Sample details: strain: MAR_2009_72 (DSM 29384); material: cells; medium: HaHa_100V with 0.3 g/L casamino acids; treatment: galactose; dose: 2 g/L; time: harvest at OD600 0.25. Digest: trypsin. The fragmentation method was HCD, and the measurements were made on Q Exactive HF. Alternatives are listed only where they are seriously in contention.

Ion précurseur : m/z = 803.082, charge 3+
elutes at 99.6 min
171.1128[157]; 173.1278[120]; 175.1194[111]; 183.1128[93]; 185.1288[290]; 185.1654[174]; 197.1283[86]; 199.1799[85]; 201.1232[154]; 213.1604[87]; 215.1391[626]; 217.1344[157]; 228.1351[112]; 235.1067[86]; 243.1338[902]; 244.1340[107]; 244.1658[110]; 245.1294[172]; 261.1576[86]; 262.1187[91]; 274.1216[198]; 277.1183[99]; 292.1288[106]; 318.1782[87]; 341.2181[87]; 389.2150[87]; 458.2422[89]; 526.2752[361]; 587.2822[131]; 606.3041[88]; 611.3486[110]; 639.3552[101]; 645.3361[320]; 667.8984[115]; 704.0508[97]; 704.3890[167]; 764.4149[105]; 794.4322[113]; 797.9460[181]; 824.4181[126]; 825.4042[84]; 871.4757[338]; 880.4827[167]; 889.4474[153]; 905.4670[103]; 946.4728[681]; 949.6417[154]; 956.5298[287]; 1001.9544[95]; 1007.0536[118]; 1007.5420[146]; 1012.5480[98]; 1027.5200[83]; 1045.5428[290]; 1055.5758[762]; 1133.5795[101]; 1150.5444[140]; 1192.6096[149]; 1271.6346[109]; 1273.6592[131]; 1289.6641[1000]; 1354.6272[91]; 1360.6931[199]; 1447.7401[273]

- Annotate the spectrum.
  261.16 y2+ +NK; 318.18 y3+ +G; 389.22 y4+ +A; 526.28 y5+ +H; 639.36 y6+ +I; 889.45 y8+ +SY; 946.47 y9+ +G; 1045.54 y10+ +V; 1192.61 y11+ +F; 1289.66 y12+ +P; 645.34 y12++; 1360.69 y13+ +A; 1447.74 y14+ +S; 243.13 b2+ +IE; 244.13 y2-NH3+; 1027.52 y10-H2O+; 215.14 a2+; 171.11 internal IG; 173.13 internal LS-CO; 183.11 internal LS-H2O; 201.12 internal LS; 217.13 internal PF-CO; 228.14 internal IGG; 245.13 internal PF; 262.12 internal GGF; 277.12 internal FE

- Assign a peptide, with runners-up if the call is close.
  IEIGGFETLSAPFVGSYIHAGNK 99%

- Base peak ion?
  The ion y12+ accounts for m/z 1289.6641: the last 12 residues (PFVGSYIHAGNK), charge 1+.

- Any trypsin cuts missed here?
  The peptide contains none.

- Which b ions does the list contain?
  b2.

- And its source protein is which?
  Elongation factor Ts (tsf, A0ABY0USL9, Maribacter dokdonensis), residues 136 to 158.